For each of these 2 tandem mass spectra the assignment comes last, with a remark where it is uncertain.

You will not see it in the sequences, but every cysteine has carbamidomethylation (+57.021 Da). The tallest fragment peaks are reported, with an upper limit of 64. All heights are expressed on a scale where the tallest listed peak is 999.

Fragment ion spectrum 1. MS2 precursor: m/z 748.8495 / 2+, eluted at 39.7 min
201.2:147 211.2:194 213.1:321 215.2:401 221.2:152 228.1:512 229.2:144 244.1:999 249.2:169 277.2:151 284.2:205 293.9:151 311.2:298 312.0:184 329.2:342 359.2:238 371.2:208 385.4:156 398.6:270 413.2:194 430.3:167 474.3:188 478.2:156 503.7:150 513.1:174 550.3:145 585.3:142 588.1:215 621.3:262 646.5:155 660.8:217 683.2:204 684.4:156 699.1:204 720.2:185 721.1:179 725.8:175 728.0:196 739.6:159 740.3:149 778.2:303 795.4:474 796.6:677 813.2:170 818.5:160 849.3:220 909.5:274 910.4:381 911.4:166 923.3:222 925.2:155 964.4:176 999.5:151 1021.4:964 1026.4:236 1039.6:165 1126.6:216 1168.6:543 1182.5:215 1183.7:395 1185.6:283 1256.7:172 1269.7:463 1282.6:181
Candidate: LNTFGDEVFN(+0.98)DPK
Assignment confidence: 99%
Next best: none in contention
Modified residues: deamidation on N10
Matched intensity: 33%
Order not fixed by the main ion series: L1-N2, P12-K13
Peaks accounted for: 244.1 is y(2), 359.2 is y(3), 474.3 is y(4), 621.3 is y(5), 720.2 is y(6), 849.3 is y(7), 964.4 is y(8), 1021.4 is y(9), 1168.6 is y(10), 1269.7 is y(11), 228.1 is b(2), 329.2 is b(3), 311.2 is b(3)-H2O

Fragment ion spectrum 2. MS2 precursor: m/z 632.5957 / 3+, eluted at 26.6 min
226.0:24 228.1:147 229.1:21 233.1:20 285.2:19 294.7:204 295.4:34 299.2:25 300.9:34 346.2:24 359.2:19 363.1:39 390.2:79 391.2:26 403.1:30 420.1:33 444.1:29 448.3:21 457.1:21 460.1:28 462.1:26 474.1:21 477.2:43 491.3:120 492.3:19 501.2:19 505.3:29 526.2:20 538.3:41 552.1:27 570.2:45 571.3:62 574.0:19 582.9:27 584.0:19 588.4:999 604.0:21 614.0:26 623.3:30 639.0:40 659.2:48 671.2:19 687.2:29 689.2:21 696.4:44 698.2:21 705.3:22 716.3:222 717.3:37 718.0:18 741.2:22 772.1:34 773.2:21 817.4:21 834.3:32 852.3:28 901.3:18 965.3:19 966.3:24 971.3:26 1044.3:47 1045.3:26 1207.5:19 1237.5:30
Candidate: SPGDEDDKDCKEEENK via the M+1 peak
Assignment confidence: 40%
Next best: none in contention
Peaks accounted for: 390.2 is y(3), 705.3 is y(11)^2, 716.3 is b(7), 698.2 is b(7)-H2O, 391.2 is y(3) M+1, 717.3 is b(7) M+1

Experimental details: Source species: Homo sapiens. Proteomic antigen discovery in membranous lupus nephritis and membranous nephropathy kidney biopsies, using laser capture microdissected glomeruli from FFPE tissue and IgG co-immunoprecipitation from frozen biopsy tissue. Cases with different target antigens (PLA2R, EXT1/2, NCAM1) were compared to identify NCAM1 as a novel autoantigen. Digestion protease: trypsin. Spectra from Orbitrap Fusion Lumos. Low-resolution MS/MS; allow 0.5 m/z on fragment masses.